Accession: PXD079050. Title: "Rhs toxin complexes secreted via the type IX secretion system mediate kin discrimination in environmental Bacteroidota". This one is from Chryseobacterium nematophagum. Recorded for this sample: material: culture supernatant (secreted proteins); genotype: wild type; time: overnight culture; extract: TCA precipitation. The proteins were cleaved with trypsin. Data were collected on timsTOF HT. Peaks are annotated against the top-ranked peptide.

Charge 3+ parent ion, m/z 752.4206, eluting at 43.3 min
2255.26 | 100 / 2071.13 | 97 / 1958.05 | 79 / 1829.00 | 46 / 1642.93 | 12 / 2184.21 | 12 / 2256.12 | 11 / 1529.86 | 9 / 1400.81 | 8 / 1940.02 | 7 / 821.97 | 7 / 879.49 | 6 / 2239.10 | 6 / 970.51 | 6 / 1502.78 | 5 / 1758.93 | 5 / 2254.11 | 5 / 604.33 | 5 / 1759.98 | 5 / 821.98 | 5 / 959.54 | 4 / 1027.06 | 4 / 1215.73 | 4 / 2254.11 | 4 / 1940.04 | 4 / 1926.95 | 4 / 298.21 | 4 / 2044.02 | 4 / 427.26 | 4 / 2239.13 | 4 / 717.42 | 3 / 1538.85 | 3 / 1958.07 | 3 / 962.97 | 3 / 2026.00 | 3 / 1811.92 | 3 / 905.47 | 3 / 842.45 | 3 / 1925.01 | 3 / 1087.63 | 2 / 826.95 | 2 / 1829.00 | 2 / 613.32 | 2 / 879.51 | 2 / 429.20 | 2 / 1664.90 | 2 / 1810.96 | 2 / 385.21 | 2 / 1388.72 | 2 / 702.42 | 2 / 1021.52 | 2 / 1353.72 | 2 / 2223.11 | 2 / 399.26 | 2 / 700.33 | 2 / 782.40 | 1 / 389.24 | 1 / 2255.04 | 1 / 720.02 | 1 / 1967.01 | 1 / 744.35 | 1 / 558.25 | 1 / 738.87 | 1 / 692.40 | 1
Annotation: 389.24 y3, 604.33 y5, 717.42 y6, 959.54 y8, 1087.63 y9, 1215.73 y10, 1400.81 y12, 1529.86 y13, 1642.93 y14, 821.98 y14 2+, 879.49 y15 2+, 1829.00 y16, 1958.05 y17, 2071.13 y18, 2184.21 y19, 298.21 b3, 427.26 b4, 613.32 b6, 1538.85 b14, 692.40 y12-NH3 2+, 1810.96 y16-H2O, 1940.04 y17-H2O, 970.51 y17-H2O 2+, 1027.06 y18-H2O 2+, 399.26 a4, 2255.26 precursor, 429.20 internal IEAD
First choice: ALIEADIEGQKKEIISQLEK
Confidence: 99%
Elemental formula: C99H171N25O34 | Calculated mass: 2254.2420 Da | Precursor mass error: -0.9 ppm | Cleavages seen: 14 of 19 | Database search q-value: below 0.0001 | Protein's organism: Chryseobacterium nematophagum